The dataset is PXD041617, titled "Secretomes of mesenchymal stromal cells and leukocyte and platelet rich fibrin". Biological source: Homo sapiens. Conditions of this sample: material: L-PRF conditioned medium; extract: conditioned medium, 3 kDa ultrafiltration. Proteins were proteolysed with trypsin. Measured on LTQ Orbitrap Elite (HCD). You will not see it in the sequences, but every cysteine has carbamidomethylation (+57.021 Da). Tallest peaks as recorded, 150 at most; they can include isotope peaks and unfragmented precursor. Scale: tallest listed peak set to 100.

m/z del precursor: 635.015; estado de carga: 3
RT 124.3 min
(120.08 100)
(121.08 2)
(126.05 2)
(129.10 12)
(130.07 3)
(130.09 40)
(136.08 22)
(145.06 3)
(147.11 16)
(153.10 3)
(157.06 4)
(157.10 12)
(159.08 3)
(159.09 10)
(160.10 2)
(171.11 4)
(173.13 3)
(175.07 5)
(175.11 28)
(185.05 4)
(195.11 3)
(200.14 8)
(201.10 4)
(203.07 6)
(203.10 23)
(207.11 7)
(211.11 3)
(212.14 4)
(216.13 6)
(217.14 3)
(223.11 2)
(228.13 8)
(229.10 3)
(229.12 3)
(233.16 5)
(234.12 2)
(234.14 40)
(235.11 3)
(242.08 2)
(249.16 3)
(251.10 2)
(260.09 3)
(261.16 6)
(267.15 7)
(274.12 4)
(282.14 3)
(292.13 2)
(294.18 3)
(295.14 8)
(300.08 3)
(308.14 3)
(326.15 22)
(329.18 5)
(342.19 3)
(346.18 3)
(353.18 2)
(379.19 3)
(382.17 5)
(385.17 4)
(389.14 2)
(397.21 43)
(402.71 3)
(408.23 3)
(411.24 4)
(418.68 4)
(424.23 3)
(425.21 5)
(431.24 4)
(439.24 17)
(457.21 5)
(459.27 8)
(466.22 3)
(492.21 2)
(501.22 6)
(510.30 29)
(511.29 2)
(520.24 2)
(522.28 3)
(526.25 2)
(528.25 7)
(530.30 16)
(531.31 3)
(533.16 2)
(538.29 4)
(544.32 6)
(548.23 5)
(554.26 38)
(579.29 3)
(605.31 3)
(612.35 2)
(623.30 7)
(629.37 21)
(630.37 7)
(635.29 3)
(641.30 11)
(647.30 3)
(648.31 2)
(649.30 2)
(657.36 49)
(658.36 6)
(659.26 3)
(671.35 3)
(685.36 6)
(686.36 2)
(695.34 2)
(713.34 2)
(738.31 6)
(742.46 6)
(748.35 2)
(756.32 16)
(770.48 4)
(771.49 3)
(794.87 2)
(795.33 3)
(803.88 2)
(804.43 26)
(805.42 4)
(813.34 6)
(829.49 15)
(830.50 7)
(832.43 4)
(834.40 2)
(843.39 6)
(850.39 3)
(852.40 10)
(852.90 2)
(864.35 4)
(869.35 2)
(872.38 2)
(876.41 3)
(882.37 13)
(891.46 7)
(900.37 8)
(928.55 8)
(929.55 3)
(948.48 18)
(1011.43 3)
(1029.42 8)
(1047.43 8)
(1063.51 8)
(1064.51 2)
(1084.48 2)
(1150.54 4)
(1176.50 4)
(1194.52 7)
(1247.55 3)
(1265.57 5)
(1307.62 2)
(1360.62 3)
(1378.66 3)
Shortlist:
  NLTPGTEYVVSIVALNGR: highly likely, 90%
Modifications: none
Calculated monoisotopic mass: 1902.0211 Da
Explained intensity: 13%
Backbone bonds with an ion: 11 of 17
Peptide ends: one end was not made by the enzyme
Ions assigned: 136.08 imm. Y, 200.14 a2, 211.11 b2-NH3, 228.13 b2, 329.18 b3, 346.18 y3, 459.27 y4, 530.30 y5, 531.31 y5 M+1, 612.35 y6-NH3, 629.37 y6, 630.37 y6 M+1, 695.34 b7-H2O, 713.34 b7, 742.46 y7, 829.49 y8, 876.41 b8, 928.55 y9, 929.55 y9 M+1